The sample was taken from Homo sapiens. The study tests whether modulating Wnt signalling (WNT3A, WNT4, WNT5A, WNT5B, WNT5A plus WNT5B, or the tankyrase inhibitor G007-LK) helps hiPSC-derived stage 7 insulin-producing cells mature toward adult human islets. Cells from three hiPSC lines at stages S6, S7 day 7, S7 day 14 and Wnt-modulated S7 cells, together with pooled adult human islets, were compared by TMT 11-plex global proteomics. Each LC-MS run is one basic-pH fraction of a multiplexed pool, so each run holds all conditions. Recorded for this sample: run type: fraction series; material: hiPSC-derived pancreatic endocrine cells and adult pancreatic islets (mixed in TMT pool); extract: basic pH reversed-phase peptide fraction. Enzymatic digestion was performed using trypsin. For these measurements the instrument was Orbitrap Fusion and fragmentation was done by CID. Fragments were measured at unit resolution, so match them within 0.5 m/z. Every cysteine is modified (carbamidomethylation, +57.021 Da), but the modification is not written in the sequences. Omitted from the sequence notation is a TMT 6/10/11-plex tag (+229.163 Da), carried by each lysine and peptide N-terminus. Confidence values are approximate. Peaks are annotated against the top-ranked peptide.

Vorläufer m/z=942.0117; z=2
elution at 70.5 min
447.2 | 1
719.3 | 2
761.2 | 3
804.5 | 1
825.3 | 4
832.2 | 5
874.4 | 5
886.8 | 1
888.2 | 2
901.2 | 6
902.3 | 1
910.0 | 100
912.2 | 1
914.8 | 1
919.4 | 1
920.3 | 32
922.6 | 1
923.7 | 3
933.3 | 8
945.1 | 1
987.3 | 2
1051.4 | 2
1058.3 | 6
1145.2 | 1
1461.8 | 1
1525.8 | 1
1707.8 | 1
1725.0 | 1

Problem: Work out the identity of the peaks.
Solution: 920.3 y6-H2O; 1058.3 b7; 832.2 b5; 825.3 y5; 1051.4 y7

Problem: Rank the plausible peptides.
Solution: QSCNILISTM[Oxidation]NK
Certainty: confident

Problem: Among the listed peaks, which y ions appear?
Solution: y5 and y7.

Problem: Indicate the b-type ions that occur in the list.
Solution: b5 and b7.

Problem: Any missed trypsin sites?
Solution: Zero missed sites.